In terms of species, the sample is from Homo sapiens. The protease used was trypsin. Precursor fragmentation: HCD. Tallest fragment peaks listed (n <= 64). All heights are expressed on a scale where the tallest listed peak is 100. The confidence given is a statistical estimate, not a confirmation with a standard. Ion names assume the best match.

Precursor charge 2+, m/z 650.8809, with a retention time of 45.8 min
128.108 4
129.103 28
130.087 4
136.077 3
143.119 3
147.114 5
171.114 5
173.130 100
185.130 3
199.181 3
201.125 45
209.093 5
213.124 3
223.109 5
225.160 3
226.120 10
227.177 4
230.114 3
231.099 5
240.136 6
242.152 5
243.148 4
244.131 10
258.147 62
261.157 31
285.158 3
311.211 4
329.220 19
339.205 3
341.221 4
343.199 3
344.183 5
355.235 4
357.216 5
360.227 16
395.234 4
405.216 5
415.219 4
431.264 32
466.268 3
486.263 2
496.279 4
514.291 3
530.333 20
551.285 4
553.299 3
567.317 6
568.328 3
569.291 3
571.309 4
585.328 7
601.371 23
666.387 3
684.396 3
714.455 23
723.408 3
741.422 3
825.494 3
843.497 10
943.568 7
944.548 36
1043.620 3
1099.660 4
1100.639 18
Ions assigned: 147.11 y1; 261.16 y2; 360.23 y3; 431.26 y4; 530.33 y5; 601.37 y6; 714.46 y7; 843.50 y8; 944.55 y9; 1043.62 y10; 1100.64 y11; 201.13 b2; 258.15 b3; 357.22 b4; 129.10 y1-H2O; 130.09 y1-NH3; 243.15 y2-H2O; 244.13 y2-NH3; 343.20 y3-NH3; 240.14 b3-H2O; 339.21 b4-H2O; 569.29 b6-H2O; 173.13 a2; 329.22 a4; 143.12 internal LG-CO; 171.11 internal LG; 185.13 internal LA; 231.10 internal TQ[Deamidated]; 242.15 internal AVA; 285.16 internal AVN; 341.22 internal AVAV; 344.18 internal TQ[Deamidated]L; 355.24 internal LAVA; 415.22 internal TQ[Deamidated]LA
Match: SLGVTQ[Deamidated]LAVAVNK (confidence 0.99)
PTMs: deamidation on Q6 | Monoisotopic mass: 1299.7398 Da | Backbone bonds with an ion: 11 of 12 | Source protein: HBS1-like protein (HBS1L, Q9Y450) | Position in protein: 395-407 | Neutral mass: 1299.747 Da